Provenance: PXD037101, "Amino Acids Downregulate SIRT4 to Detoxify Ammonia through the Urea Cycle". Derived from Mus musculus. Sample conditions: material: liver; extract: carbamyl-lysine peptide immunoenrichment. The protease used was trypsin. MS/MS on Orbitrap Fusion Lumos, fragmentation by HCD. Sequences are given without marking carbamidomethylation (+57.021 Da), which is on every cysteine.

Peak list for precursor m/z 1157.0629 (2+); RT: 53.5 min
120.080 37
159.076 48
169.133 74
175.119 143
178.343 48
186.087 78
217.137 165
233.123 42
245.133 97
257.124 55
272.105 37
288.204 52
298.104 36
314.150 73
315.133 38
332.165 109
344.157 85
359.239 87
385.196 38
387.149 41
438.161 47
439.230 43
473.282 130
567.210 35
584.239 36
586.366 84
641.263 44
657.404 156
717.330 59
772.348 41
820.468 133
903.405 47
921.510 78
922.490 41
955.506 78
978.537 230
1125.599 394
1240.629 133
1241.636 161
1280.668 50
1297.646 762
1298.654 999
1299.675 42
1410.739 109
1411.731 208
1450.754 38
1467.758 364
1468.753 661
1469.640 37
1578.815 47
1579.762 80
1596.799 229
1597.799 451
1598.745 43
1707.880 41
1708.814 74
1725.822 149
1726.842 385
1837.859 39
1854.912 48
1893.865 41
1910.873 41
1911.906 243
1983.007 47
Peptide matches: {"IMSAGQEEGIGDFGTYALNALR": "99%"}
PTMs: none; Monoisotopic mass: 2312.1107 Da; Intensity explained: 64%; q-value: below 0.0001; Protein: Dimethylglycine dehydrogenase, mitochondrial (Dmgdh, Q9DBT9); Position in protein: 691-712
Peak identities:
| m/z | ion |
|---|---|
| 1298.654 | y12 isotope |
| 1297.646 | y12 |
| 1125.599 | y10 |
| 1467.758 | y14 |
| 978.537 | y9 |
| 1596.799 | y15 |
| 217.137 | a2 |
| 1241.636 | y11 isotope |
| 657.404 | y6 |
| 1725.822 | y16 |
| 175.119 | y1 |
| 1240.629 | y11 |
| 820.468 | y7 |
| 473.282 | y4 |
| 332.165 | b3 |
| 1410.739 | y13 |
| 245.133 | b2 |
| 359.239 | y3 |
| 344.157 | internal SAGQ |
| 586.366 | y5 |
| 1579.762 | y15-17 |
| 921.510 | y8 |
| 186.087 | internal GQ |
| 1708.814 | y16-17 |
| 314.150 | b3-18 |
| 717.330 | b7 |
| 257.124 | internal AGQ |
| 288.204 | y2 |
| 159.076 | internal SA |
| 387.149 | internal QEE |
| 1450.754 | y14-17 |
| 385.196 | b4-18 |
| 120.080 | Imm-F |